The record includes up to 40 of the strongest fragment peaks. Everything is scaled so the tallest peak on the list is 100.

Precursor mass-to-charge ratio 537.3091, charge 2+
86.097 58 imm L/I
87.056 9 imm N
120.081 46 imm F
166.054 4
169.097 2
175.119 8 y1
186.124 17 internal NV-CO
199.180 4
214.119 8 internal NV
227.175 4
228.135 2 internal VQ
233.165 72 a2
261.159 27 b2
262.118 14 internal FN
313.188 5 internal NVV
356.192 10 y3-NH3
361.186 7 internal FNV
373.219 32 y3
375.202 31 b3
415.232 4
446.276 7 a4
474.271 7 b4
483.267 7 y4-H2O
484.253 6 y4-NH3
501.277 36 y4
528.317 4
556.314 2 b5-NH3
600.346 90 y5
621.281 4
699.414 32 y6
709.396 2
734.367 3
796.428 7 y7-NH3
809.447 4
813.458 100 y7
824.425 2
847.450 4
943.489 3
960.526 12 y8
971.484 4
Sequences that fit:
1. LFNVVQPTR	very high
Modifications: none
Bonds covered: 7 of 8
Precursor neutral mass: 1072.604 Da

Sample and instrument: Sample: Sordaria macrospora. Recorded for this sample: strain: R19027 (wild type); genotype: wild type; genome: PRJNA391581; material: mycelium; time: 7 days; medium: BMM liquid medium; method: trypsin digestion, pH 8. Proteins were proteolysed with trypsin.